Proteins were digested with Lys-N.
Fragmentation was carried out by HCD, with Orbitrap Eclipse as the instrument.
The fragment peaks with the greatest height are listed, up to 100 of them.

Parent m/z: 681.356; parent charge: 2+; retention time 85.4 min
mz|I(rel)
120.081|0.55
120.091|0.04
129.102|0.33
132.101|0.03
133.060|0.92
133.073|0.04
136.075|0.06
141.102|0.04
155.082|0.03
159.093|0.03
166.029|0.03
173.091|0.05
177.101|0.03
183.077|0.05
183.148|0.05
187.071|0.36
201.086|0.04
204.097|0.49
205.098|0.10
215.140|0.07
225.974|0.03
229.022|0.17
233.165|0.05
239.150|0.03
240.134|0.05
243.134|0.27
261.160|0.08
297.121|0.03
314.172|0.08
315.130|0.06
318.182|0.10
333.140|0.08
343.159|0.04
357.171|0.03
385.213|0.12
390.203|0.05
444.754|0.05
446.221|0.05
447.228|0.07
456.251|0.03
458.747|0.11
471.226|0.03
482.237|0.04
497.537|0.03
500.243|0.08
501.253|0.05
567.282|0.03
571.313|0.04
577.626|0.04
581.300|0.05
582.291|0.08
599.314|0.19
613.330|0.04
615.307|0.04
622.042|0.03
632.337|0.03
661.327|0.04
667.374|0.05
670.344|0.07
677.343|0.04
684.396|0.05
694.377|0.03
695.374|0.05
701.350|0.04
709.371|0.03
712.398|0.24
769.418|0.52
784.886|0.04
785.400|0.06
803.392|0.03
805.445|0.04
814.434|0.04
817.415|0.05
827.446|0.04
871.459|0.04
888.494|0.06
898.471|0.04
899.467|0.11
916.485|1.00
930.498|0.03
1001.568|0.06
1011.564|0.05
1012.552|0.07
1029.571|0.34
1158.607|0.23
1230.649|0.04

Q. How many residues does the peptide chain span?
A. Number of residues: 12.

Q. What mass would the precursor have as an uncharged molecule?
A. The m/z less the proton mass (1.00728), all multiplied by 2, is 1360.697 Da.

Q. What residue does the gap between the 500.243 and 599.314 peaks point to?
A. Peak-to-peak difference 99.071; matches valine (V), residue mass 99.068.

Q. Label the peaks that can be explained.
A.
ion	m/z
Imm-F	120.08
y1	133.06
int EA-CO	173.09
int GF-CO	177.10
int EA-H2O	183.08
y2-NH3	187.07
int EA	201.09
y2	204.10
int GF	205.10
int LE-CO	215.14
int FL-CO	233.17
b2-H2O	239.15
b2-NH3	240.13
int LE	243.13
int FL	261.16
int LEA	314.17
y3-H2O	315.13
int LGF	318.18
y3	333.14
int QDV	343.16
int FLE	390.20
y4	446.22
b8^2	458.75
b4-H2O	482.24
b4	500.24
b5-H2O	581.30
b5-NH3	582.29
b5	599.31
b6-NH3	695.37
b6	712.40
b7	769.42
a8	888.49
b8-H2O	898.47
b8-NH3	899.47
b8	916.49
b9-H2O	1011.56
b9-NH3	1012.55
b9	1029.57
b10	1158.61

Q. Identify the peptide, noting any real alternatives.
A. KQQDVLGFLEAN
Estimated confidence: 99%